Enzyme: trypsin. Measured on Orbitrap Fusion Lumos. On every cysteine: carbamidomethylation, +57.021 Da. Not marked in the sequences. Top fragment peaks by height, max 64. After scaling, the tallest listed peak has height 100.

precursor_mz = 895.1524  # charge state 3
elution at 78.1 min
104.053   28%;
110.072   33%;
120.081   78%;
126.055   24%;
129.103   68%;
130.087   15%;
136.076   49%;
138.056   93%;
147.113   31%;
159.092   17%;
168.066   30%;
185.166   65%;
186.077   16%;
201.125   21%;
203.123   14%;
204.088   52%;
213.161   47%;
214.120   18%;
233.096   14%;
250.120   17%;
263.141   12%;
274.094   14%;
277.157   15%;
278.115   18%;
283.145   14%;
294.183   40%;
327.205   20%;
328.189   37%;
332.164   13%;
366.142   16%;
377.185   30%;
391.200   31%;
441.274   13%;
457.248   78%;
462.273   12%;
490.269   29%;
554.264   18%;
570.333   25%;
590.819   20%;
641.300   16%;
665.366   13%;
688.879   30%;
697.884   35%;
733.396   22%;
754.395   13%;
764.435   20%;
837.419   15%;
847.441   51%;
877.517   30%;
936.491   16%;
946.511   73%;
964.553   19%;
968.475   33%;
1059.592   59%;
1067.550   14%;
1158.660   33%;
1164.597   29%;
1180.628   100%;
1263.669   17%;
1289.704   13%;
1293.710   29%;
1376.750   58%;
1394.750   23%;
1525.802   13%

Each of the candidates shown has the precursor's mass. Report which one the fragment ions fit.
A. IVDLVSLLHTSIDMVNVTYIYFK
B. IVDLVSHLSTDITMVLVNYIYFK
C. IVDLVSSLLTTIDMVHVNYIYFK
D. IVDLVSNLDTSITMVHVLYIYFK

It is B, IVDLVSHLSTDITMVLVNYIYFK.

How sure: very strong
Identified fragments:
147.113  y(1)
294.183  y(2)
457.248  y(3)
570.333  y(4)
733.396  y(5)
847.441  y(6)
946.511  y(7)
1059.592  y(8)
1158.660  y(9)
1289.704  y(10)
213.161  b(2)
328.189  b(3)
441.274  b(4)
764.435  b(7)
877.517  b(8)
964.553  b(9)
1180.628  b(11)
590.819  b(11)++
1293.710  b(12)
1394.750  b(13)
697.884  b(13)++
1525.802  b(14)
129.103  y(1)-H2O
130.087  y(1)-NH3
277.157  y(2)-NH3
1376.750  b(13)-H2O
688.879  b(13)-H2O++
754.395  b(14)-H2O++
185.166  a(2)
201.125  LS internal
214.120  VN internal
233.096  TM internal
250.120  NY-CO internal
278.115  NY internal
327.205  LVN internal
332.164  TMV internal
377.185  VNY internal
391.200  NYI internal
490.269  LVNY internal
554.264  NYIY internal
104.053  immonium M
110.072  immonium H
120.081  immonium F
136.076  immonium Y